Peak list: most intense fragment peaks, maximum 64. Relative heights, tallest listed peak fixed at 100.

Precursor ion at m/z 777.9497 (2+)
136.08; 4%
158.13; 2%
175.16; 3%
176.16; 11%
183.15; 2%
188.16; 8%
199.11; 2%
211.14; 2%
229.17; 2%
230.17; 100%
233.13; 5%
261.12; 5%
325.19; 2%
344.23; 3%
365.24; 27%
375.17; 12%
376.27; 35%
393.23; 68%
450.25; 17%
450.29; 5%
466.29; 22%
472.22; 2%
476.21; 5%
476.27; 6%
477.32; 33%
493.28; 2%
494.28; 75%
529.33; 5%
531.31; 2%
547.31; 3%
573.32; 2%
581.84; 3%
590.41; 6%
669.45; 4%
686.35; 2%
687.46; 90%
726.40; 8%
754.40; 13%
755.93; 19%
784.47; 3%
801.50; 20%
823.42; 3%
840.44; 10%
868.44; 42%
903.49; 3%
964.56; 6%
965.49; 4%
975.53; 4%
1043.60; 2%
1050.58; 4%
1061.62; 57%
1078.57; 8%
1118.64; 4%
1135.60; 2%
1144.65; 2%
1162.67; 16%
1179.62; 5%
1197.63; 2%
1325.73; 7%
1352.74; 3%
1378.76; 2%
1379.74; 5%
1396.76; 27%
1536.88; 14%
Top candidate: (tmt)-YTPYNPLTK(tmt)
Confidence in the match: 0.99
Modifications: a TMT 6/10/11-plex tag on the N-terminus and a TMT 6/10/11-plex tag on K9
Formula: C68[13C]8H117N13[15N]2O19
Calculated monoisotopic mass: 1553.8859 Da
Bond coverage: 8 of 8
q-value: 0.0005
Residues the ladder does not order: none
Fragment matches: [(136.08, "immonium Y"), (183.15, "internal PL-28"), (199.11, "internal TP"), (211.14, "internal PL"), (230.17, "cleaved tag"), (233.13, "internal PY-28"), (261.12, "internal PY"), (325.19, "internal NPL"), (344.23, "y4^2"), (365.24, "a1"), (375.17, "internal PYN"), (376.27, "y1"), (393.23, "b1"), (466.29, "a2"), (472.22, "internal PYNP"), (476.21, "internal TPYN"), (476.27, "b2-18"), (477.32, "y2"), (494.28, "b2"), (531.31, "y7^2"), (573.32, "b3-18"), (581.84, "y8^2"), (590.41, "y3"), (669.45, "y4-18"), (686.35, "internal PYNPLT"), (687.46, "y4"), (726.40, "a4"), (754.40, "b4"), (784.47, "y5-17"), (801.50, "y5"), (840.44, "a5"), (868.44, "b5"), (964.56, "y6"), (965.49, "b6"), (1043.60, "y7-18"), (1050.58, "a7"), (1061.62, "y7"), (1078.57, "b7"), (1144.65, "y8-18"), (1162.67, "y8"), (1179.62, "b8")]

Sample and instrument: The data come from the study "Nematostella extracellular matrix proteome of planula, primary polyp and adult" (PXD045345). Source organism: Nematostella vectensis. Conditions of this sample: material: decellularized mesoglea (extracellular matrix). Enzyme used for proteolysis: trypsin. The instrument used was Q Exactive.